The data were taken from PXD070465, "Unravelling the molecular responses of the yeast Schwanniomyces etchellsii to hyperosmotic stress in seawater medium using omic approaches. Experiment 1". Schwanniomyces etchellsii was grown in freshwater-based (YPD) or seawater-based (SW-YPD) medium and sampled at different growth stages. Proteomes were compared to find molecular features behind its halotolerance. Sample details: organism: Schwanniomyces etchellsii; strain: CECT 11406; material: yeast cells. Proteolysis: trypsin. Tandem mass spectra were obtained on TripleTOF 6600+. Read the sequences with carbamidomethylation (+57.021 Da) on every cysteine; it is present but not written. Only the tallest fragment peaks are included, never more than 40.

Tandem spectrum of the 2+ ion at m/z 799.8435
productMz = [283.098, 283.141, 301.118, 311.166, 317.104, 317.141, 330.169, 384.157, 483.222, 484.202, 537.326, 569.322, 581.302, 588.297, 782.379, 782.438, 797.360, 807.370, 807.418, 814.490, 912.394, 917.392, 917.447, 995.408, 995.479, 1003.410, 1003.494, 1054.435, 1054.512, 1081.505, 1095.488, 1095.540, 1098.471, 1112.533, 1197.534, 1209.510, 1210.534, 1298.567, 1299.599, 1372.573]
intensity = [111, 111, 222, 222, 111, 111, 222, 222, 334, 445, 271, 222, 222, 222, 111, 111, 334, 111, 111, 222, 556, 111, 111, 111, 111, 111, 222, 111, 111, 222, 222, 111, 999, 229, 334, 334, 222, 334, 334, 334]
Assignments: 283.098 -> b3-H2O, 301.118 -> b3, 330.169 -> internal-ETV, 384.157 -> b4-H2O, 483.222 -> b5-H2O, 484.202 -> b5-NH3, 797.360 -> y6, 912.394 -> y7, 1098.471 -> y8, 1197.534 -> y9, 1298.567 -> y10
Peptide matches:
* NGETVWDSEGYWR, 90%
Mods: none
Mass error: -4.6 ppm
Intensity explained: 44%
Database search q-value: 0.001